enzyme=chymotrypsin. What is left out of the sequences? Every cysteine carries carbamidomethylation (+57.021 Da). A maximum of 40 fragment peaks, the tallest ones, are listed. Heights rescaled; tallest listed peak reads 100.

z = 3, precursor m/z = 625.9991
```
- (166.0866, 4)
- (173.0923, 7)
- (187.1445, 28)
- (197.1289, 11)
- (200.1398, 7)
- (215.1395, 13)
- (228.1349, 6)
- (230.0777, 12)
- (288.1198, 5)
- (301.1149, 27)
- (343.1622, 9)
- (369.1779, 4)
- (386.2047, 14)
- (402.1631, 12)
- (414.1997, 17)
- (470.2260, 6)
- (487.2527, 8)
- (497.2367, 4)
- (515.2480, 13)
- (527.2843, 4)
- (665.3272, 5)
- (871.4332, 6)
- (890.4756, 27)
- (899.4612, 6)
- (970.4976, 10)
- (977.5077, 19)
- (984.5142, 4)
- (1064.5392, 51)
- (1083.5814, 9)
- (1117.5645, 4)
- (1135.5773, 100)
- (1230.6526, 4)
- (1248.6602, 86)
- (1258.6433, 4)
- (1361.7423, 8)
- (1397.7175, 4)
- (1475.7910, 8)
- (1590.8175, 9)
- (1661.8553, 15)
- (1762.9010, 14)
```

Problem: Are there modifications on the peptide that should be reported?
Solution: Nope.

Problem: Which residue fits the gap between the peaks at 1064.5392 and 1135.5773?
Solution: That is a gap of 71.0381, so it matches alanine (A) (residue mass 71.0371).

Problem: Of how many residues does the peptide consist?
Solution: 17 residues.

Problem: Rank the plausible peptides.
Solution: ITADNIIASSPKRDEVF
Est. probability: 0.99
Not ruled out: none in contention

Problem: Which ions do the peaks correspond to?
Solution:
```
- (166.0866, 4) [y1]
- (173.0923, 7) [TA internal]
- (187.1445, 28) [a2]
- (197.1289, 11) [b2-H2O]
- (200.1398, 7) [NI-CO internal]
- (215.1395, 13) [b2]
- (228.1349, 6) [NI internal]
- (230.0777, 12) [DN internal]
- (288.1198, 5) [TAD internal]
- (301.1149, 27) [ADN internal]
- (343.1622, 9) [DNI internal]
- (369.1779, 4) [unknown]
- (386.2047, 14) [unknown]
- (402.1631, 12) [TADN internal]
- (414.1997, 17) [ADNI internal]
- (470.2260, 6) [unknown]
- (487.2527, 8) [a5]
- (497.2367, 4) [b5-H2O]
- (515.2480, 13) [b5]
- (527.2843, 4) [unknown]
- (665.3272, 5) [y5]
- (871.4332, 6) [unknown]
- (890.4756, 27) [y7]
- (899.4612, 6) [unknown]
- (970.4976, 10) [unknown]
- (977.5077, 19) [y8]
- (984.5142, 4) [unknown]
- (1064.5392, 51) [y9]
- (1083.5814, 9) [unknown]
- (1117.5645, 4) [y10-H2O]
- (1135.5773, 100) [y10]
- (1230.6526, 4) [y11-H2O]
- (1248.6602, 86) [y11]
- (1258.6433, 4) [unknown]
- (1361.7423, 8) [y12]
- (1397.7175, 4) [unknown]
- (1475.7910, 8) [y13]
- (1590.8175, 9) [y14]
- (1661.8553, 15) [y15]
- (1762.9010, 14) [y16]
```